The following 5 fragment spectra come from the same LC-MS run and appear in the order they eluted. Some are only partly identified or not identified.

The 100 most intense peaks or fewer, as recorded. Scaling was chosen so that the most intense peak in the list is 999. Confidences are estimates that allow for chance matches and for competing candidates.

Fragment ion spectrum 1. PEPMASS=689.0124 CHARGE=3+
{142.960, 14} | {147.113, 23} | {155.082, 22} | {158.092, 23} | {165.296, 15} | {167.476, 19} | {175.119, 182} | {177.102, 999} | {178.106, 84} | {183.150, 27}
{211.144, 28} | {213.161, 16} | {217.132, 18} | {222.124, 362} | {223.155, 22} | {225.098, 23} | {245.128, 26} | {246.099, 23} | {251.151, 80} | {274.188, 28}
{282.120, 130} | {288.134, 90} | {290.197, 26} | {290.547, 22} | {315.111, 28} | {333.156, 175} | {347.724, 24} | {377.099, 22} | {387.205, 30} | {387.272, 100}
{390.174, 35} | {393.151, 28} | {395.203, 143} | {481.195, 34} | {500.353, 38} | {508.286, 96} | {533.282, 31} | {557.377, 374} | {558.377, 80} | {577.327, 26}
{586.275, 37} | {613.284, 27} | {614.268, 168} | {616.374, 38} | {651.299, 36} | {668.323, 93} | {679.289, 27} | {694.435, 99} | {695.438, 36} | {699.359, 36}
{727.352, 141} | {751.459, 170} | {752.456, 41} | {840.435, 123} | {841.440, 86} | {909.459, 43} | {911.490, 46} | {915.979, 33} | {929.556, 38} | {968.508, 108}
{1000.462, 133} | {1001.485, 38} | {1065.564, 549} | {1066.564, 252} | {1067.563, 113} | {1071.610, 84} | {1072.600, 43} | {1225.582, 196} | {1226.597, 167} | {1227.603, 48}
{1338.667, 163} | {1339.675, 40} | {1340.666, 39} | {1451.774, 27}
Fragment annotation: 175.119 [y1], 274.188 [y2], 387.272 [y3], 500.353 [y4], 557.377 [y5], 694.435 [y6], 347.724 [y6++], 751.459 [y7], 911.490 [y8], 968.508 [y9], 1065.564 [y10], 533.282 [y10++], 1225.582 [y11], 1338.667 [y12], 1451.774 [y13], 333.156 [b2], 390.174 [b3], 614.268 [b5], 727.352 [b6], 840.435 [b7], 1000.462 [b8], 158.092 [y1-NH3], 177.102 [a1], 586.275 [a5], 699.359 [a6], 155.082 [PG internal], 213.161 [IV internal], 223.155 [HL-CO internal], 225.098 [SH internal], 251.151 [HL internal], 282.120 [GSH internal], 315.111 [C[Carbamidomethyl]PG internal], 387.205 [LLC[Carbamidomethyl] internal], 395.203 [GSHL internal], 178.106 [a1 isotope], 558.377 [y5 isotope], 695.438 [y6 isotope], 752.456 [y7 isotope], 841.440 [b7 isotope], 1066.564 [y10 isotope], 1067.563 [y10 2nd isotope], 1339.675 [y12 isotope]
Best candidate: [Carbamidomethyl]-FQGSHLLC[Carbamidomethyl]PGC[Carbamidomethyl]GHGIIVR (prob. 75%) / other (prob. 25%)

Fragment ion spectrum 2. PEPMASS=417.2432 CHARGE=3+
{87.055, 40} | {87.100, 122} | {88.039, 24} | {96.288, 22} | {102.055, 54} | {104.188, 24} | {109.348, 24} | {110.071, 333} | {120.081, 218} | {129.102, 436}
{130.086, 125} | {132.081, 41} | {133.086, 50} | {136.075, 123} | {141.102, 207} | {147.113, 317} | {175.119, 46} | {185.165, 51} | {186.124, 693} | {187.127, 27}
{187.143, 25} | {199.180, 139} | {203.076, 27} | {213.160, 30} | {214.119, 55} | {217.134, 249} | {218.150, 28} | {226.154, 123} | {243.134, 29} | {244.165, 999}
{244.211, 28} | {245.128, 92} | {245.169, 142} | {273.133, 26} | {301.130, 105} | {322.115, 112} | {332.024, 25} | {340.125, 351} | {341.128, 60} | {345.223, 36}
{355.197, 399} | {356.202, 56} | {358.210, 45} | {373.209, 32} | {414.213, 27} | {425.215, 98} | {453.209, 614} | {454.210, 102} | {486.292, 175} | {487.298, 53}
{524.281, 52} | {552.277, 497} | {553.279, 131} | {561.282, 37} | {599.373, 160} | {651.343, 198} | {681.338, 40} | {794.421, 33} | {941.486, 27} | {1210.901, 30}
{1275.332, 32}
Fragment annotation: 147.113 [y1], 244.165 [y2], 373.209 [y3], 486.292 [y4], 599.373 [y5], 340.125 [b3], 453.209 [b4], 552.277 [b5], 651.343 [b6], 129.102 [y1-H2O], 130.086 [y1-NH3], 226.154 [y2-H2O], 355.197 [y3-H2O], 322.115 [b3-H2O], 88.039 [a1], 425.215 [a4], 524.281 [a5], 185.165 [LV-CO internal], 213.160 [LV internal], 243.134 [IE internal], 102.055 [imm E], 110.071 [imm H], 245.169 [y2 isotope], 341.128 [b3 isotope], 356.202 [y3-H2O isotope], 454.210 [b4 isotope], 487.298 [y4 isotope], 553.279 [b5 isotope]
Best candidate: N[Deamidated]SHLVVLIEPK (prob. 95%)
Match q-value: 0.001
Stretches of unproven order: N1-H3

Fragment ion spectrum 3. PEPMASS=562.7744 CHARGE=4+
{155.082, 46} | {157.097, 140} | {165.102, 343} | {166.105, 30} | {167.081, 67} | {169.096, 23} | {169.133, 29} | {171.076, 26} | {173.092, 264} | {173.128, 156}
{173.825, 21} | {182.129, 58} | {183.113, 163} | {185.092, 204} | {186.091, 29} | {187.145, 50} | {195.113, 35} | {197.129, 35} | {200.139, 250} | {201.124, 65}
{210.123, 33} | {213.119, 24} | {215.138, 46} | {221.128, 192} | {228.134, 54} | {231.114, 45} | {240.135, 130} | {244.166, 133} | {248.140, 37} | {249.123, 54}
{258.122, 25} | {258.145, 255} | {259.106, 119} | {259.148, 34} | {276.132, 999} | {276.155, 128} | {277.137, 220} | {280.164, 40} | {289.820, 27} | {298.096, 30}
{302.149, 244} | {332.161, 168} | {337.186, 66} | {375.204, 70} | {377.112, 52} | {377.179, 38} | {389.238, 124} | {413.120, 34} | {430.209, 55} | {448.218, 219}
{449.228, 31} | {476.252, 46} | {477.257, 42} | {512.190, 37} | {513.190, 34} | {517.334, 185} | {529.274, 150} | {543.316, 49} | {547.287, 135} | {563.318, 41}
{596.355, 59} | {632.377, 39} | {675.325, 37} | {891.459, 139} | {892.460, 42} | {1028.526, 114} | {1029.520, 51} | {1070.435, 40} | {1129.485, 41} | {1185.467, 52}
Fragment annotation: 276.155 [y2], 389.238 [y3], 517.334 [y4], 891.459 [y7], 1028.526 [y8], 173.092 [b2], 448.218 [b4], 547.287 [b5], 258.145 [y2-H2O], 155.082 [b2-H2O], 302.149 [b3-H2O], 430.209 [b4-H2O], 529.274 [b5-H2O], 375.204 [FQV internal], 377.112 [TC[Carbamidomethyl]N[Deamidated] internal], 377.179 [TFQ internal], 476.252 [TFQV internal], 512.190 [N[Deamidated]HC[Carbamidomethyl]V internal], 259.148 [y2-H2O isotope], 892.460 [y7 isotope], 1029.520 [y8 isotope]
Best candidate: ATFQVPSITC[Carbamidomethyl]N[Deamidated]HC[Carbamidomethyl]VDKIEK (prob. 90%)
Stretches of unproven order: A1-T2, F3-Q4, P6-N11, C13-D15, E18-K19

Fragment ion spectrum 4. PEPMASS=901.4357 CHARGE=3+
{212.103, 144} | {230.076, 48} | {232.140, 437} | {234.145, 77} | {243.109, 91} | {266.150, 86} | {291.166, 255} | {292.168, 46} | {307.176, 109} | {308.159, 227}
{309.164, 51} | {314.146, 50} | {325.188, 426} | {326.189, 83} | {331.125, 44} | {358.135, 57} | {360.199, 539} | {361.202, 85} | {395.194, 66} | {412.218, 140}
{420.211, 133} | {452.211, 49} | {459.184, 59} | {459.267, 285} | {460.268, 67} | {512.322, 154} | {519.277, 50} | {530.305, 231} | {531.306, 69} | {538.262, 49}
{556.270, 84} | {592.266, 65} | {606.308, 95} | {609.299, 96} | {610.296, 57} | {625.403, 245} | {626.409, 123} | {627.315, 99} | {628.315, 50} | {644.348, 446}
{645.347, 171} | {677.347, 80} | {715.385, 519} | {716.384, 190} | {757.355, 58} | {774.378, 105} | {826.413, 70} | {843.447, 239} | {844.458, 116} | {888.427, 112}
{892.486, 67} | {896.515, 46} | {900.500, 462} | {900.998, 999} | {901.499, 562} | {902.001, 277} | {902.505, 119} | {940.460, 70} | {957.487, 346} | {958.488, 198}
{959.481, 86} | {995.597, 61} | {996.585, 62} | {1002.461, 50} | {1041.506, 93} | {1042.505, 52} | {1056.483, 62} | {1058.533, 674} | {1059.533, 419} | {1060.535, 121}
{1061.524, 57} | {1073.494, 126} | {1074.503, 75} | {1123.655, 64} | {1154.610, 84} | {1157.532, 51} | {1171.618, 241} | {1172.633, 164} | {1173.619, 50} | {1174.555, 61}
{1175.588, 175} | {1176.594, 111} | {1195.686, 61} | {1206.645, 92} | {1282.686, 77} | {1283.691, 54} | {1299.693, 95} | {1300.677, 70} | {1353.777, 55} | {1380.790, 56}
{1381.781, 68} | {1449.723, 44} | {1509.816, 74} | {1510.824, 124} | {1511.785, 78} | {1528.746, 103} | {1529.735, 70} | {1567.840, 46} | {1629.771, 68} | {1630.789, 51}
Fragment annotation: 232.140 [y2], 360.199 [y3], 459.267 [y4], 530.305 [y5], 644.348 [y6], 715.385 [y7], 843.447 [y8], 957.487 [y9], 1058.533 [y10], 1171.618 [y11], 1299.693 [y12], 1528.746 [y14], 212.103 [b2], 325.188 [b3], 412.218 [b4], 556.270 [b6], 627.315 [b7], 774.378 [b8], 888.427 [b9], 1002.461 [b10], 1073.494 [b11], 1174.555 [b12], 826.413 [y8-NH3], 940.460 [y9-NH3], 1041.506 [y10-NH3], 307.176 [b3-H2O], 308.159 [b3-NH3], 395.194 [b4-NH3], 452.211 [b5-NH3], 538.262 [b6-H2O], 609.299 [b7-H2O], 757.355 [b8-NH3], 1056.483 [b11-NH3], 1157.532 [b12-NH3], 230.076 [NN[Deamidated] internal], 243.109 [NQ internal], 314.146 [NQA internal], 331.125 [TNN[Deamidated] internal], 358.135 [NN[Deamidated]Q internal], 459.184 [TNN[Deamidated]Q internal], 309.164 [b3-NH3 isotope], 326.189 [b3 isotope], 361.202 [y3 isotope], 460.268 [y4 isotope], 531.306 [y5 isotope], 628.315 [b7 isotope], 645.347 [y6 isotope], 716.384 [y7 isotope], 958.488 [y9 isotope], 1042.505 [y10-NH3 isotope], 1059.533 [y10 isotope], 1060.535 [y10 2nd isotope], 1074.503 [b11 isotope]
Best candidate: NPISGSAFNNATNN[Deamidated]QLTNQANAVQGR (prob. 85%) / NPISGSAFNNATN[Deamidated]NQLTNQANAVQGR (prob. 5%)
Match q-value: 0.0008
Stretches of unproven order: N1-P2, G5-S6, N13-N14, G25-R26

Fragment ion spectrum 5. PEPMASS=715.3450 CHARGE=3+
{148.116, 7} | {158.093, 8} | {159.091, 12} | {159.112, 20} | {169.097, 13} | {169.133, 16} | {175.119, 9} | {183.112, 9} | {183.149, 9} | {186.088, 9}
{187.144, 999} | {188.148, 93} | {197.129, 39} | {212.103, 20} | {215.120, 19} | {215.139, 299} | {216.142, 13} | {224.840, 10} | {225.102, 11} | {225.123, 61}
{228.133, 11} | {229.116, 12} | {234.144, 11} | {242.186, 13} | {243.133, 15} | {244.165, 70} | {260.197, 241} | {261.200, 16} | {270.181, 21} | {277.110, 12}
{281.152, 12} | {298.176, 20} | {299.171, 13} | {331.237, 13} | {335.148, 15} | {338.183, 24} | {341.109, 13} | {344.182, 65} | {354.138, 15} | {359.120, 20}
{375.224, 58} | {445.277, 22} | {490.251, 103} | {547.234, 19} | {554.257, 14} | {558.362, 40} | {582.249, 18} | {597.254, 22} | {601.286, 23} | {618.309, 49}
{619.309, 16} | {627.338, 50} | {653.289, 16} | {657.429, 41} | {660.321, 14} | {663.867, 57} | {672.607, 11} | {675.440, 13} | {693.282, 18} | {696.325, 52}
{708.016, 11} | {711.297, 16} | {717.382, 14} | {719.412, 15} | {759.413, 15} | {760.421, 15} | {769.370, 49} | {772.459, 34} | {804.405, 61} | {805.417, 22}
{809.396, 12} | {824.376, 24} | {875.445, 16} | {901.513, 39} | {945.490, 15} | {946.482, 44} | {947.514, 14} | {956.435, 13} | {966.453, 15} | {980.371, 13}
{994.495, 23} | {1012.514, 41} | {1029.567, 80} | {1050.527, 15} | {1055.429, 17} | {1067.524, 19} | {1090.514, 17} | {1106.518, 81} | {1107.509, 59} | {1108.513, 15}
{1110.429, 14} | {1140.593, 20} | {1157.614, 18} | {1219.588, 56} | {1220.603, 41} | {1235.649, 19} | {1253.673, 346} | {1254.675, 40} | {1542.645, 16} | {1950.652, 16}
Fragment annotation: 260.197 [y2], 375.224 [y3], 490.251 [y4], 618.309 [y5], 717.382 [y6], 804.405 [y7], 875.445 [y8], 946.482 [y9], 1106.518 [y10], 1219.588 [y11], 215.139 [b2], 344.182 [b3], 242.186 [y2-H2O], 601.286 [y5-NH3], 956.435 [y17-H2O++], 197.129 [b2-H2O], 187.144 [a2], 225.123 [LE-H2O internal], 228.133 [VQ internal], 243.133 [LE internal], 338.183 [SHL internal], 354.138 [ESH internal], 359.120 [QN[Deamidated]D internal], 188.148 [a2 isotope], 216.142 [b2 isotope], 261.200 [y2 isotope], 619.309 [y5 isotope]
Best candidate: TLELDESHLC[Carbamidomethyl]AASVQN[Deamidated]DIK (prob. 99%)
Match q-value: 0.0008
Stretches of unproven order: T1-L2, L4-H8, I18-K19

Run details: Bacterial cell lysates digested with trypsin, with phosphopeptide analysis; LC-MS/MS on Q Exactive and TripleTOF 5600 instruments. Sample conditions: organism: Helicobacter pylori. Digestion was done with trypsin.